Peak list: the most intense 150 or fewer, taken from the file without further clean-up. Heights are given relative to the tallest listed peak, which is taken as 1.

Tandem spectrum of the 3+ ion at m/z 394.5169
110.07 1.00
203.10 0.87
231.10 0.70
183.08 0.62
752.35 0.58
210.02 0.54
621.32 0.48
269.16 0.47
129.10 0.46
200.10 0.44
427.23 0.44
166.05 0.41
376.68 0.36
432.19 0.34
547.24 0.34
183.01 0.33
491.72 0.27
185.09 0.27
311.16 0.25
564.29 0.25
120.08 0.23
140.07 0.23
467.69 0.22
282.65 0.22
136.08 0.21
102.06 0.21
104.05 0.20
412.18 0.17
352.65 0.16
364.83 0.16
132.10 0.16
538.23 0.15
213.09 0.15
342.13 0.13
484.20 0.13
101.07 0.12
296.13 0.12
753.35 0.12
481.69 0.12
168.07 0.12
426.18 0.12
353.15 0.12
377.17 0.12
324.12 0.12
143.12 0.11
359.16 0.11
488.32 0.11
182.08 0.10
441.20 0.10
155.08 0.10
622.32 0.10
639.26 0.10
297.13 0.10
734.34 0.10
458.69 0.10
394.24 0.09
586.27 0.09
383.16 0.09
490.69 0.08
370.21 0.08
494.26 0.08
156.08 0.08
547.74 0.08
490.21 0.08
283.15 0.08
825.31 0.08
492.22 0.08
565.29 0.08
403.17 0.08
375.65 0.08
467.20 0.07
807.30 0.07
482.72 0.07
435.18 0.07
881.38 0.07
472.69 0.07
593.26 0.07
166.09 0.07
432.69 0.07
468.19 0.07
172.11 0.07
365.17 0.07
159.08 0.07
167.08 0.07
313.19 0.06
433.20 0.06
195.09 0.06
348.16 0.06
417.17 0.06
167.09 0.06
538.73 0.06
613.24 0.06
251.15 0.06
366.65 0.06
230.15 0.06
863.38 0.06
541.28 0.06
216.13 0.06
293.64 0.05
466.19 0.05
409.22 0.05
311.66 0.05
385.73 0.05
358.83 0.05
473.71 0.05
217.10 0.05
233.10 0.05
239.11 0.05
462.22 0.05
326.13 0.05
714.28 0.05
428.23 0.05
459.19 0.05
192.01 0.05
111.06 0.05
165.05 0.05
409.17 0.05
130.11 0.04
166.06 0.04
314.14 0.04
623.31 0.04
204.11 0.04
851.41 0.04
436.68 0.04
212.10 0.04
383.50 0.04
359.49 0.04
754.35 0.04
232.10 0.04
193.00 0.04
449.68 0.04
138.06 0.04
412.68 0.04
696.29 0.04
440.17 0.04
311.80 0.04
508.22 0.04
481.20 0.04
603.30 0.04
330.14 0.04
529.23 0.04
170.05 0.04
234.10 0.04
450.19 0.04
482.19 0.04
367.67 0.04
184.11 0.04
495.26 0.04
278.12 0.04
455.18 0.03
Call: AQTEMGHGTHL - firm
Elemental formula: C48H76N16O17S
Intensity explained: 52%
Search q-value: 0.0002
Source protein: Peroxisomal acyl-coenzyme A oxidase 1 (ACOX1, Q15067)
Organism: Homo sapiens
Fragment matches: y1 = 132.10; y2 = 269.16; y3 = 370.21; y4 = 427.23; y5 = 564.29; y5²⁺ = 282.65; y6²⁺ = 311.16; y7 = 752.35; y7²⁺ = 376.68; y8 = 881.38; y8²⁺ = 441.20; y9²⁺ = 491.72; b2 = 200.10; y2-H2O = 251.15; y4-H2O = 409.22; y6-H2O = 603.30; y7-H2O = 734.34; y7-H2O²⁺ = 367.67; y8-H2O = 863.38; y8-H2O²⁺ = 432.19; y9-H2O²⁺ = 482.72; y10-NH3²⁺ = 547.24; b2-NH3 = 183.08; b4-H2O = 412.18; a2 = 172.11; internal-GT = 159.08; internal-GH-CO = 167.09; internal-GH = 195.09; internal-TE-CO = 203.10; internal-TE-H2O = 213.09; internal-TE = 231.10; internal-TH = 239.11; internal-HGT-H2O = 278.12; internal-HGT = 296.13; internal-MGH = 326.13; internal-GHGT = 353.15; internal-HGTH = 433.20; imm(Q) = 101.07; imm(E) = 102.06; imm(M) = 104.05; imm(H) = 110.07; internal-TE-CO isotope = 204.11; internal-TE isotope = 232.10; y6²⁺ isotope = 311.66; y4 isotope = 428.23; y8-H2O²⁺ isotope = 432.69; y9²⁺ isotope = 492.22; y10-NH3²⁺ isotope = 547.74; y5 isotope = 565.29; y7 isotope = 753.35

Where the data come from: This sample is of Homo sapiens origin. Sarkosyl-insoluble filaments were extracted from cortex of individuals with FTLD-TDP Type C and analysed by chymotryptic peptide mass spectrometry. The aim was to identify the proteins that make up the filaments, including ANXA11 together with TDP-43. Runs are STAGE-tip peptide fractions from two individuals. Experimental condition: material: prefrontal cortex, sarkosyl-insoluble filament extract; clinical group: FTLD-TDP type C; extract: sarkosyl-insoluble, chymotrypsin digest; fraction: 1. Cleavage enzyme: chymotrypsin. Instrument: Q Exactive Plus (fragmentation by HCD).